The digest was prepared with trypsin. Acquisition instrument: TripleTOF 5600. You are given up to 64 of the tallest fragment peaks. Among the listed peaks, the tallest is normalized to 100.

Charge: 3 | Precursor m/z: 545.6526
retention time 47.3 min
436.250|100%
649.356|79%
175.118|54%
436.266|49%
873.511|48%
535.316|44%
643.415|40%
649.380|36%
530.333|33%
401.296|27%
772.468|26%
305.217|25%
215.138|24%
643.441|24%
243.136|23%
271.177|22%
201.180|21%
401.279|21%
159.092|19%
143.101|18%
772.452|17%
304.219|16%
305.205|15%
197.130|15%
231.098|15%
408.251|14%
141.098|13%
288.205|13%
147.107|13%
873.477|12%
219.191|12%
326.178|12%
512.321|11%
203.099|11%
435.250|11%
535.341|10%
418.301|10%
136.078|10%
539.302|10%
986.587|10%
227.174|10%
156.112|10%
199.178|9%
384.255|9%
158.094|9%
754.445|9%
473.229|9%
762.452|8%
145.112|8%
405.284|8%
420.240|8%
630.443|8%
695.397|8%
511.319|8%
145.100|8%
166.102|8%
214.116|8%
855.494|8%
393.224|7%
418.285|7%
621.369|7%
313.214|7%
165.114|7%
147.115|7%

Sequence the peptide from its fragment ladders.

The neutral mass is 1633.936 Da for the 3+ precursor at m/z 545.6526.

The y series goes from the C-terminus, and its starting value is water plus a proton (19.018):
y1 175.118: +156.100 = R
y2 288.205: +113.087 = L/I
y4 530.333: +242.128 = a gap (could be E + L/I, in either order)
y5 643.415: +113.082 = L/I
y6 772.452: +129.037 = E
y7 873.511: +101.059 = T
y8 986.587: +113.076 = L/I
Whole peptide (MH+) minus the last y ion: 648.36 = residues not identified by this step

The b series is read from the N-terminus and starts from a proton (1.007):
b1 436.250: +435.243 = M with the terminal +304.21
b2 535.316: +99.066 = V
b3 649.356: +114.040 = N
b4 762.452: +113.096 = L/I

Partial sequence: [+304.2054]-MVNLTEL[242.128]LR. Read L as L or I.

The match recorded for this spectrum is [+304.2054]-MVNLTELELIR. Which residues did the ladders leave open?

242.128 Da is EL, whose residues add up to 242.127.
Whole peptide: calculated 1633.938 Da, measured 1633.936.

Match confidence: firm, 99%
What each peak is:
* 158.094 = y1-NH3
* 175.118 = y1
* 197.130 = int LT-H2O
* 214.116 = int VN
* 215.138 = int LT
* 227.174 = int LI
* 231.098 = int TE
* 243.136 = int EL
* 271.177 = y2-NH3
* 288.205 = y2
* 384.255 = y3-NH3
* 408.251 = a1
* 436.250 = b1
* 512.321 = y4-H2O
* 530.333 = y4
* 535.316 = b2
* 621.369 = a3
* 643.415 = y5
* 649.356 = b3
* 754.445 = y6-H2O
* 762.452 = b4
* 772.452 = y6
* 855.494 = y7-H2O
* 873.511 = y7
* 986.587 = y8